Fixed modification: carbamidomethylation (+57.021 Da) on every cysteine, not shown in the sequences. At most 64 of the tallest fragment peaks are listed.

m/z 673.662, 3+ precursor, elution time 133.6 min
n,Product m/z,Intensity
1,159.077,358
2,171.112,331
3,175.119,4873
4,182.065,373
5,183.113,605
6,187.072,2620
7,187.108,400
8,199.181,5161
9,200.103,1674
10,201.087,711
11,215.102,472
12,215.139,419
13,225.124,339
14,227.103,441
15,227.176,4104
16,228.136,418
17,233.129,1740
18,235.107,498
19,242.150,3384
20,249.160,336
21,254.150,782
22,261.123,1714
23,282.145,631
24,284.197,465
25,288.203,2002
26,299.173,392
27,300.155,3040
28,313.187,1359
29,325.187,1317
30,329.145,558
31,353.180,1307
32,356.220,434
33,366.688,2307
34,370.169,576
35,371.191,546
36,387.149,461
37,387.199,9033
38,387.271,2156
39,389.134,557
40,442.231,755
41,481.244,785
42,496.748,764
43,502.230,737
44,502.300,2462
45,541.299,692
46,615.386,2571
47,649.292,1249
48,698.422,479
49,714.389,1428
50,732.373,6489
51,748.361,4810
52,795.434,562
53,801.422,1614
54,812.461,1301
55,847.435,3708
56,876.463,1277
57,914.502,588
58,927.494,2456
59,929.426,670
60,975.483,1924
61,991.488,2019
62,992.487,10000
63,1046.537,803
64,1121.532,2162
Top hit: LQAEVSDADVDNM[+15.9949]LDVLR
Reliability: 0.99
Explained intensity: 27%
Backbone bonds with an ion: 12 of 17
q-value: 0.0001
Protein match: Trigger factor (tig, Q9I2U2)
Residues: 128-145
Organism: Pseudomonas aeruginosa
Measured neutral mass: 2017.964 Da
Order not shown by the fragments: L1-Q2, S6-D9, N12-M13
Fragment ions:
175.119	y1
225.124	b2-NH3
242.150	b2
288.203	y2
313.187	b3
329.145	int QAE
387.271	y3
389.134	int SDAD
442.231	b4
502.300	y4
541.299	b5
615.386	y5
698.422	y6-CH4SO
812.461	y7-CH4SO
876.463	y7
927.494	y8-CH4SO
929.426	b9
991.488	y8
Another precursor seems to contribute: EGLAQVVFDPDR [z=2] - b2 187.072, b3 300.155, b4 371.191, y3 387.199, y4 502.230, y5 649.292, y6 748.361, y7 847.435

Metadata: Taxon: Pseudomonas aeruginosa PAO1. Sample details: material: cells; medium: M9 minimal medium; time: 16 h (mid-log phase). The proteins had been digested by trypsin. Measurements were performed with Q Exactive as the instrument.